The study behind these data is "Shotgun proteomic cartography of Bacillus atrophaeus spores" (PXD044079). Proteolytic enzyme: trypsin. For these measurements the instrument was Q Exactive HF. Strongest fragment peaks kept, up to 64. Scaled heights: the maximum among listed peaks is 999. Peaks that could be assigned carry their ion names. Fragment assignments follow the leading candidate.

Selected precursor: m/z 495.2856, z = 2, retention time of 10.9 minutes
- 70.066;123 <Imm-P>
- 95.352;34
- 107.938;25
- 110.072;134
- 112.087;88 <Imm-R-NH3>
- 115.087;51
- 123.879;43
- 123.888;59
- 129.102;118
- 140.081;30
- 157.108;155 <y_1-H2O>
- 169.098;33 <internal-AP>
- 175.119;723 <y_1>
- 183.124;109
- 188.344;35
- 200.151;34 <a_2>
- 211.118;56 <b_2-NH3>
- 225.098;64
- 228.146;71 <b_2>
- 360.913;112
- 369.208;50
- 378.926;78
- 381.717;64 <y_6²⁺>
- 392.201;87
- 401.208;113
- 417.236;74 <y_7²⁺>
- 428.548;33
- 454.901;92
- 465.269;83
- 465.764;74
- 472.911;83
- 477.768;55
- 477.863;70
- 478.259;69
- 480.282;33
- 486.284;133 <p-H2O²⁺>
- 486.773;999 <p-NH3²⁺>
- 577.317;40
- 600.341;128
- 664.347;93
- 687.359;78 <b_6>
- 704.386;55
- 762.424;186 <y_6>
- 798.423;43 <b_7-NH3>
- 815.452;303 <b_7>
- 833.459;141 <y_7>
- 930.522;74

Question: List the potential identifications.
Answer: RAPQFSKR (confidence 0.98)

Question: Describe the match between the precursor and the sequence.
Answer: The mass error is 0.0 ppm, as the calculated m/z is 495.2856.